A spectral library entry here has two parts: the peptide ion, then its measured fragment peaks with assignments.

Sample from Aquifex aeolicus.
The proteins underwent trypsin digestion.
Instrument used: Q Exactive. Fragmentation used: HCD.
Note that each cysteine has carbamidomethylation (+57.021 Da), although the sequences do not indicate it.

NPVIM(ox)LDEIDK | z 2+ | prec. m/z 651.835
166.086	18	?
169.133	19	?
175.118	27	?
185.165	20	?
187.108	71	?
197.129	27	?
199.180	23	?
200.138	21	?
201.123	26	?
211.107	25	?
211.144	17	?
215.102	20	?
215.138	19	?
217.135	19	?
226.081	22	?
228.134	79	?
229.118	39	?
246.145	27	?
246.180	56	?
262.140	19	y2
276.133	20	?
277.119	29	?
278.114	28	?
294.145	31	b3-NH3
302.099	17	?
311.171	37	b3
355.070	22	?
357.248	43	?
359.027	61	?
504.271	21	y4
506.271	21	?
524.285	21	?
534.252	18	?
594.808	18	y10(2+)
610.393	31	?
624.786	19	?
633.316	18	?
634.807	19	?
732.382	38	y6
753.391	22	?
761.418	32	?
781.385	100	b7-H2O
825.419	30	?
826.433	20	?
832.458	25	?
847.418	18	?
876.471	18	?
879.416	59	y7
880.434	18	?
894.469	50	?
926.464	19	?
928.499	39	y8-CH4SO
931.523	37	?
974.480	26	y8-H2O
992.493	52	y8
1009.523	34	?
1010.539	20	?
1057.530	17	?
1058.564	18	?
1073.571	38	y9-H2O
1074.583	60	?
1137.530	29	?
1172.556	18	?
1175.654	23	?
Reliability: 99%

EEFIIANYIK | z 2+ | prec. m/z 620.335
157.133	1	int IA-CO
167.081	3	?
168.066	2	?
169.133	2	?
185.128	2	int IA
186.088	4	int AN
189.069	2	?
195.076	7	?
197.129	2	?
199.180	6	int II-CO
213.087	9	?
227.175	3	int II
231.097	32	a2
233.165	23	int FI-CO
241.081	16	b2-H2O
249.123	1	int EF-CO
249.160	3	?
250.118	3	int NY-CO
259.092	43	b2
260.099	4	?
260.197	9	y2
261.159	7	int FI
277.118	2	int EF
278.113	4	int NY
299.171	9	int IAN
304.129	2	?
349.150	17	int ANY
360.155	6	?
374.244	2	int FII
388.150	23	b3-H2O
391.198	4	int NYI
406.160	17	b3
412.256	2	int IIAN
417.214	2	?
423.259	9	y3
434.239	12	?
445.207	2	?
462.234	20	int IANY
473.240	14	?
491.250	2	a4
501.234	8	b4-H2O
504.282	1	?
519.243	3	b4
520.279	3	y4-NH3
530.297	3	?
537.303	13	y4
547.323	5	?
558.294	3	?
559.318	1	?
575.319	8	?
591.317	3	y5-NH3
592.279	1	?
608.340	61	y5
614.315	1	b5-H2O
618.342	2	?
688.394	2	?
694.388	2	?
704.404	3	y6-NH3
705.364	2	?
721.424	100	y6
834.507	30	y7
962.461	1	b8-H2O
981.576	27	y8
1110.617	2	y9
Reliability: 99%

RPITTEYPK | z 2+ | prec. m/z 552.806
157.108	13	?
175.119	4	?
220.876	4	?
226.155	26	y2-H2O
240.136	4	?
242.150	9	?
244.166	97	y2
329.619	4	?
389.223	3	?
407.230	17	y3
534.971	6	?
543.805	5	parent-H2O(2+)
544.799	4	?
545.163	4	?
569.343	5	b5
584.967	3	?
627.966	4	?
670.387	8	a6
698.383	84	b6
816.417	7	?
833.450	39	y7-H2O
843.424	8	?
844.423	9	b7-NH3
845.412	4	?
861.447	100	b7
948.509	7	y8
957.490	4	?
976.506	10	?
Reliability: 99%

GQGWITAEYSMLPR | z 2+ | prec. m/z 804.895
152.033	2	?
159.092	21	Imm-W
169.061	12	b2-NH3
171.076	2	?
175.119	8	y1
186.087	23	b2
187.087	3	?
199.180	3	?
215.138	4	int IT
216.114	6	int GW-CO
226.081	4	b3-NH3
242.112	3	?
243.109	20	b3
244.108	21	int GW
246.181	6	?
254.150	2	?
255.146	5	y2-NH3
272.136	3	?
272.172	25	y2
311.171	2	?
312.170	3	?
327.144	2	?
357.192	5	int GWI
366.153	5	?
383.185	6	?
384.165	8	?
385.255	8	y3
394.151	7	?
401.193	22	a4
412.158	4	b4-NH3
429.187	11	b4
440.228	4	?
497.252	8	?
503.300	4	?
507.234	2	?
514.278	7	a5
516.299	4	y4
525.248	3	b5-NH3
542.273	6	b5
603.327	12	y5
643.315	3	b6
648.280	2	?
684.311	3	?
766.393	24	y6
787.371	3	?
797.868	2	?
847.378	3	?
895.434	25	y7
966.470	37	y8
994.440	3	?
1023.492	3	?
1049.511	4	y9-H2O
1067.519	100	y9
1109.468	20	?
1162.584	2	y10-H2O
1180.603	66	y10
1237.525	4	?
1295.534	4	?
1338.586	5	?
1366.592	13	?
1367.689	5	?
1423.703	19	y12
1437.658	4	?
1465.657	6	?
Reliability: 99%

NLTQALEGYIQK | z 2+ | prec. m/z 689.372
155.118	11	?
183.113	15	?
195.076	4	?
200.139	100	a2
211.108	7	b2-NH3
212.103	4	int TQ-H2O
215.138	4	int LT
228.134	48	b2
230.113	18	int TQ
237.123	11	?
240.135	3	?
242.150	6	int IQ
257.161	9	y2-H2O
258.144	14	y2-NH3
265.118	7	?
267.145	4	?
270.144	3	?
275.171	18	y2
294.143	3	?
295.128	3	?
301.150	10	int TQA
311.171	14	b3-H2O
312.151	5	?
329.181	15	b3
353.182	4	?
373.208	6	?
378.202	3	?
388.256	17	y3
414.235	4	int LTQA
424.219	3	?
439.229	5	b4-H2O
457.240	3	b4
463.219	4	int LEGY
511.251	5	b5-NH3
516.283	5	y9-H2O(2+)
528.277	10	b5
534.253	6	?
551.319	8	y4
566.802	3	y10-H2O(2+)
591.293	3	?
608.340	37	y5
628.337	4	?
645.283	4	?
647.337	3	?
663.331	3	?
680.369	4	parent-H2O(2+)
719.371	5	y6-H2O
737.382	37	y6
745.353	3	?
763.362	5	?
773.382	3	?
775.397	4	?
850.466	42	y7
902.432	3	?
904.484	3	y8-NH3
921.504	66	y8
1001.492	5	?
1031.554	5	y9-H2O
1032.537	23	y9-NH3
1049.561	32	y9
1114.572	5	?
1133.590	4	y10-NH3
1150.609	65	y10
1273.681	6	?
Reliability: 99%

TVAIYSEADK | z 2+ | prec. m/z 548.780
157.134	9	int AI-CO
159.076	2	int AD-CO
173.129	100	a2
175.090	12	?
175.120	7	?
183.112	2	b2-H2O
185.129	5	int AI
186.087	3	?
187.072	4	int AD
187.107	2	?
195.089	2	?
201.123	42	b2
203.085	3	?
217.081	2	int SE
229.119	6	?
230.115	2	?
251.103	2	int YS
251.150	2	?
256.093	4	?
262.139	4	y2
272.160	17	b3
288.118	2	int SEA
292.140	3	?
298.103	2	?
333.178	10	y3
348.191	2	int AIY
360.200	11	?
361.147	3	?
362.137	3	?
371.239	5	?
428.232	3	?
428.687	2	?
433.760	4	?
435.227	2	int AIYS
442.276	5	?
451.184	2	int YSEA
459.268	19	?
462.221	3	y4
508.289	3	?
558.338	8	?
566.210	3	?
571.320	5	?
616.356	2	?
644.308	6	?
699.377	4	?
712.317	35	y6
712.842	3	?
721.293	3	?
721.384	4	?
721.848	6	?
723.380	14	?
739.387	3	?
756.400	18	?
798.334	2	?
825.402	14	y7
836.422	4	?
855.451	2	?
866.511	3	?
869.484	11	?
884.346	3	?
896.436	68	y8
910.476	2	?
966.452	2	?
1086.433	2	?
Reliability: 99%